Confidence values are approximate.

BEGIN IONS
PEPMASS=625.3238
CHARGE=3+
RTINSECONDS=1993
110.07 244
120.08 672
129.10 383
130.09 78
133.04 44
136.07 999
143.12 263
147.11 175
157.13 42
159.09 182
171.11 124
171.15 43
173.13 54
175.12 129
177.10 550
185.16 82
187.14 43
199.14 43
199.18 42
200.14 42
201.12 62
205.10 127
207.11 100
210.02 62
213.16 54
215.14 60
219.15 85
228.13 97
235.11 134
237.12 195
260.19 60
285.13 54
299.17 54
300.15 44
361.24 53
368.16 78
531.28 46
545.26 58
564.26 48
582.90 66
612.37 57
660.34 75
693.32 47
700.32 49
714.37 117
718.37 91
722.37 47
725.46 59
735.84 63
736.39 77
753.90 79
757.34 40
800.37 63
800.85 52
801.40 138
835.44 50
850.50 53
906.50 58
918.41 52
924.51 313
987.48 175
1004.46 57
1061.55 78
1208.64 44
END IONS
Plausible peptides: {"GFYAVQFHPEVTHTLK": "confident"}
Molecular formula: C89H128N22O23
Calculated monoisotopic mass: 1872.9523 Da
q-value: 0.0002
Measured neutral mass: 1872.950 Da
Identified fragments: 110.07 H immonium, 120.08 F immonium, 129.10 y1-H2O, 130.09 y1-NH3, 136.07 Y immonium, 143.12 internal AV-CO, 147.11 y1, 171.11 internal AV, 173.13 internal VT-CO, 177.10 a2, 187.14 internal TL-CO, 201.12 internal VT, 205.10 b2, 207.11 internal YA-CO, 215.14 internal TL, 228.13 internal VQ, 235.11 internal YA, 260.19 y2, 285.13 internal FH, 299.17 internal AVQ, 361.24 y3, 368.16 b3, 531.28 y9²⁺, 660.34 y11-NH3²⁺, 718.37 y12²⁺, 753.90 y13²⁺, 835.44 y14²⁺, 906.50 y8-H2O, 924.51 y8, 1061.55 y9, 1208.64 y10

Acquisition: Recorded for this sample: organism: human gut metagenome; material: feces (ex vivo cultured gut microbiota). Digestion protease: trypsin. Fragment spectra were generated by HCD and measured on Orbitrap Exploris 480.